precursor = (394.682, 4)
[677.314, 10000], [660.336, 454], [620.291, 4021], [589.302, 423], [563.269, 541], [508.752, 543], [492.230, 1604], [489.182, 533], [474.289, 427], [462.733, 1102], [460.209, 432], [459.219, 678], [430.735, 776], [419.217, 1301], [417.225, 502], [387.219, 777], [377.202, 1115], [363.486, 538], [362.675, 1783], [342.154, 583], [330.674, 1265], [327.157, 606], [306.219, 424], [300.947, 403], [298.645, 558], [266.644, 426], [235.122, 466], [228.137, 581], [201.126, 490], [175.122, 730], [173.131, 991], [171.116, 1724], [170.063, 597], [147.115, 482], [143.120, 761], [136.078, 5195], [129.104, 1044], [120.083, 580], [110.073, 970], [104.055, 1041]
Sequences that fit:
#1 MGEGNYSLAGHHM[Oxidation]R - 0.99
Formula: C64H98N22O21S2
Intensity explained: 38%
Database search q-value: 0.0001
Marked peaks:
| m/z | ion |
|---|---|
| 175.122 | y1 |
| 459.219 | y3 |
| 298.645 | y4++ |
| 327.157 | y5++ |
| 362.675 | y6++ |
| 419.217 | y7++ |
| 462.733 | y8++ |
| 489.182 | b5 |
| 266.644 | y4-CH4SO++ |
| 589.302 | y5-CH4SO |
| 330.674 | y6-CH4SO++ |
| 387.219 | y7-CH4SO++ |
| 430.735 | y8-CH4SO++ |
| 104.055 | imm M |
| 110.073 | imm H |
| 136.078 | imm Y |

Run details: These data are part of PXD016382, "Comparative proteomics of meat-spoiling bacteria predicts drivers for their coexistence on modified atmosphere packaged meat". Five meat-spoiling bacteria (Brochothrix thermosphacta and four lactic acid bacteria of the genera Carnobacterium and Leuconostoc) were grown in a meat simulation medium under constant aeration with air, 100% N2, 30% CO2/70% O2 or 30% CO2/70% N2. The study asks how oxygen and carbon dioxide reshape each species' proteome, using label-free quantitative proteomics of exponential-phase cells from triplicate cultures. Conditions of this sample: material: bacterial cells; medium: meat simulation medium; time: exponential growth phase. Protein digestion was performed with trypsin. Recorded with HCD fragmentation (instrument: Q Exactive HF-X).